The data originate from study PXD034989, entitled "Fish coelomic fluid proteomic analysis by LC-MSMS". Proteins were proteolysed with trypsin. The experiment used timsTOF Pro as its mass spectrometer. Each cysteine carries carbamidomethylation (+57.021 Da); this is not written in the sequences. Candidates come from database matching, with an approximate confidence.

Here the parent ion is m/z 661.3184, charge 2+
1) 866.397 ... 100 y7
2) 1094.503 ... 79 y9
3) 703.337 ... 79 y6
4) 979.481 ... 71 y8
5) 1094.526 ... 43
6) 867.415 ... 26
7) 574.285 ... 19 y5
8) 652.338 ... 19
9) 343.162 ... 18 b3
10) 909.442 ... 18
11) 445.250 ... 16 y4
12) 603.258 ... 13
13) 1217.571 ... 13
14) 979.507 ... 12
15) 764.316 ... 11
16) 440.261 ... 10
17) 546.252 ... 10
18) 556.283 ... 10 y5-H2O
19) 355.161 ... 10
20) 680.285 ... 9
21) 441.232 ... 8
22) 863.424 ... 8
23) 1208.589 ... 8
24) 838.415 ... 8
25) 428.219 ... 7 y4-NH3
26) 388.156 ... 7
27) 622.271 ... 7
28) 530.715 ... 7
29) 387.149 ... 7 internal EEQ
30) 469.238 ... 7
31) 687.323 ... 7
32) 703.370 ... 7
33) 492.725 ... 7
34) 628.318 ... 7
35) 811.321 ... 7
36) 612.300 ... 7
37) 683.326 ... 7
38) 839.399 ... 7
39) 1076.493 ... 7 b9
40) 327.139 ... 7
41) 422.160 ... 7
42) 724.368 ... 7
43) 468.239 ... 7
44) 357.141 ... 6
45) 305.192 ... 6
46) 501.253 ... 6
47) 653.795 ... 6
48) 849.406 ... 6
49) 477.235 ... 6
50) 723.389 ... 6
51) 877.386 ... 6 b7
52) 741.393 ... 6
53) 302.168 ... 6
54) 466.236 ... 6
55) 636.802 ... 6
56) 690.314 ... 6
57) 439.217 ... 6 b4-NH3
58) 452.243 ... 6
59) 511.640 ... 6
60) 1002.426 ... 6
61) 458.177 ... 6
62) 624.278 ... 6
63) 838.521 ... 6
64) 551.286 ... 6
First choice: NLDIYEEQAAR
Certainty: 99%
PTMs: none
Molecular formula: C56H88N16O21
Precursor error: -6.6 ppm
Matched intensity: 49%
Cleavages seen: 7 of 10
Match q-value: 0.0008
Order not fixed by the main ion series: N1-L2, Q8-A9, A10-R11